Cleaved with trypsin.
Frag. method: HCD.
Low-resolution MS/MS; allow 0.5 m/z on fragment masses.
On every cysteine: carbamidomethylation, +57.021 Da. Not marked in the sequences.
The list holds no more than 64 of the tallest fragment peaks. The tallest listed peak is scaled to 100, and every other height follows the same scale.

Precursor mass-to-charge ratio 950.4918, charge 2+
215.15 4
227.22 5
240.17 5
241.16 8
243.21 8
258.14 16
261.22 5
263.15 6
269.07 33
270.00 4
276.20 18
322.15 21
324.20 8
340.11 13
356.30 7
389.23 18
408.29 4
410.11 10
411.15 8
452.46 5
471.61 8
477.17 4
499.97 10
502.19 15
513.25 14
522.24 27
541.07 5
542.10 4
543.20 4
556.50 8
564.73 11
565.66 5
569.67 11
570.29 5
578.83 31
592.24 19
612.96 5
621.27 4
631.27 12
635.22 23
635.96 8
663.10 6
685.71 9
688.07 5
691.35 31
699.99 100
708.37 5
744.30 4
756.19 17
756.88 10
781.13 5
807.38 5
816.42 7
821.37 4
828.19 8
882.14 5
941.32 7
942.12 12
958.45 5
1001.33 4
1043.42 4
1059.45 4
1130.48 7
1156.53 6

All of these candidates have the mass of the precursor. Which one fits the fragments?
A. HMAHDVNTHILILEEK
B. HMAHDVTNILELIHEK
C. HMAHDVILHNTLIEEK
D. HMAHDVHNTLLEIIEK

The answer is HMAHDVHNTLLEIIEK, option D. Matched b and y ion counts: 16 for A, 12 for B, 11 for C and 24 for D.

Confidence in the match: 99%
Identified fragments:
mz,ion
241.16,a2
258.14,y2-H2O
269.07,b2
276.20,y2
322.15,b3-H2O
340.11,b3
389.23,y3
477.17,b4
502.19,y4
522.24,b9²⁺
578.83,b10²⁺
592.24,b5
631.27,y5
635.22,b11²⁺
691.35,b6
699.99,b12²⁺
744.30,y6
781.13,y13²⁺
816.42,y14²⁺
828.19,b7
882.14,y15²⁺
958.45,y8
1043.42,b9
1156.53,b10